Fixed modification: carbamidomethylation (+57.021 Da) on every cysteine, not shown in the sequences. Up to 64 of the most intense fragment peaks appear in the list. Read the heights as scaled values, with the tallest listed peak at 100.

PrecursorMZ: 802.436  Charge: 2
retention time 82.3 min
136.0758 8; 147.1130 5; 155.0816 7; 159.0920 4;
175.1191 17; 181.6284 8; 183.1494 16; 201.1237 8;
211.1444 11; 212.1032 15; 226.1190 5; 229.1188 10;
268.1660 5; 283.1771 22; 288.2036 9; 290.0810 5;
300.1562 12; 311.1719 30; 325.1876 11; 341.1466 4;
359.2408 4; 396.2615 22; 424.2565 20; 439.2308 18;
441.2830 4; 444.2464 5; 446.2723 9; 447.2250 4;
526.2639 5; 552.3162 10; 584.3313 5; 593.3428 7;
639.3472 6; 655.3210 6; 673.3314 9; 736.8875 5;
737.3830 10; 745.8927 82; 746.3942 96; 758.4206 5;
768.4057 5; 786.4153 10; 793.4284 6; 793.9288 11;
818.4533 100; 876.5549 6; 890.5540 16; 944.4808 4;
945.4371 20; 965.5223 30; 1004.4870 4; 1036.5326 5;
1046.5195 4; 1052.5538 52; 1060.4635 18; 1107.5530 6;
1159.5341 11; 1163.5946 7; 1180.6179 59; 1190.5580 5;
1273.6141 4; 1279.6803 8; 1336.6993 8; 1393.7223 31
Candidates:
1. LPGGVQSFPQFSALR (confidence 0.99)
PTMs: none
Bonds covered: 13 of 14
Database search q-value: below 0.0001
Observed mass: 1602.857 Da
Ions assigned:
136.0758 8 [?]; 147.1130 5 [?]; 155.0816 7 [internal PG]; 159.0920 4 [?];
175.1191 17 [y1]; 181.6284 8 [?]; 183.1494 16 [a2]; 201.1237 8 [?];
211.1444 11 [b2]; 212.1032 15 [internal PGG]; 226.1190 5 [internal PQ]; 229.1188 10 [?];
268.1660 5 [b3]; 283.1771 22 [?]; 288.2036 9 [y2]; 290.0810 5 [?];
300.1562 12 [?]; 311.1719 30 [internal PGGV]; 325.1876 11 [b4]; 341.1466 4 [?];
359.2408 4 [y3]; 396.2615 22 [a5]; 424.2565 20 [b5]; 439.2308 18 [internal PGGVQ];
441.2830 4 [?]; 444.2464 5 [?]; 446.2723 9 [y4]; 447.2250 4 [?];
526.2639 5 [internal PGGVQS]; 552.3162 10 [b6]; 584.3313 5 [?]; 593.3428 7 [y5];
639.3472 6 [b7]; 655.3210 6 [?]; 673.3314 9 [?]; 736.8875 5 [y14-H2O++];
737.3830 10 [y14-NH3++]; 745.8927 82 [y14++]; 746.3942 96 [y14++ isotope]; 758.4206 5 [a8];
768.4057 5 [b8-H2O]; 786.4153 10 [b8]; 793.4284 6 [precursor-H2O++]; 793.9288 11 [precursor-NH3++];
818.4533 100 [y7]; 876.5549 6 [?]; 890.5540 16 [?]; 944.4808 4 [?];
945.4371 20 [?]; 965.5223 30 [y8]; 1004.4870 4 [?]; 1036.5326 5 [?];
1046.5195 4 [?]; 1052.5538 52 [y9]; 1060.4635 18 [?]; 1107.5530 6 [?];
1159.5341 11 [?]; 1163.5946 7 [y10-NH3]; 1180.6179 59 [y10]; 1190.5580 5 [?];
1273.6141 4 [?]; 1279.6803 8 [y11]; 1336.6993 8 [y12]; 1393.7223 31 [y13]

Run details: The analysed material came from Cricetulus griseus. The sample: strain: CHO-K1GS (non-antibody producing); material: cell pellet; medium: CD FortiCHO with 4 mM L-glutamine; treatment: cycloheximide before harvest; dose: 100 µg/ml for 5 min; time: 96 h (exponential phase). Digestion protease: trypsin. The spectra come from Orbitrap Eclipse, and fragmentation was by HCD.